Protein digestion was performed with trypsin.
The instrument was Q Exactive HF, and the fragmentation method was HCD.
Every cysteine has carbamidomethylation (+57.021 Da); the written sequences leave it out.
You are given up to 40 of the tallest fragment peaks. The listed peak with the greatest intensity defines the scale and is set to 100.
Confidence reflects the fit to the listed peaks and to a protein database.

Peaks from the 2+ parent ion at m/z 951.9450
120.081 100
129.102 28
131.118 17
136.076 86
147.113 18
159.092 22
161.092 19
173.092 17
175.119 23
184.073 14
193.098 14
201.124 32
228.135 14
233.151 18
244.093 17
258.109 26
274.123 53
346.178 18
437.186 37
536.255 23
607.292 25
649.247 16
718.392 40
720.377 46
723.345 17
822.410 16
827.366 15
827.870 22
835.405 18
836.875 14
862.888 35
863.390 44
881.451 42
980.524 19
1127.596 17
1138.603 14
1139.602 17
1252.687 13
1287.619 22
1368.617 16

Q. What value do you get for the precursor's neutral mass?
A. 1901.875 Da, where the mass equals 2 times (m/z − 1.00728).

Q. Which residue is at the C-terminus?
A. A = alanine.

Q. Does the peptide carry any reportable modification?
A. Modifications to report: none.

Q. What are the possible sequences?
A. LCYVALDFEQEMATAAA
Confidence: 0.99

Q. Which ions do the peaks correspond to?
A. 161.092 [y2], 274.123 [b2], 437.186 [b3], 536.255 [b4], 607.292 [b5], 720.377 [b6], 835.405 [b7], 1368.617 [b11], 120.081 [imm F], 136.076 [imm Y]

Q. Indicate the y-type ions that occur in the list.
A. y2.

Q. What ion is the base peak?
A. The signal at m/z 120.081 is annotated imm F: the immonium ion of phenylalanine.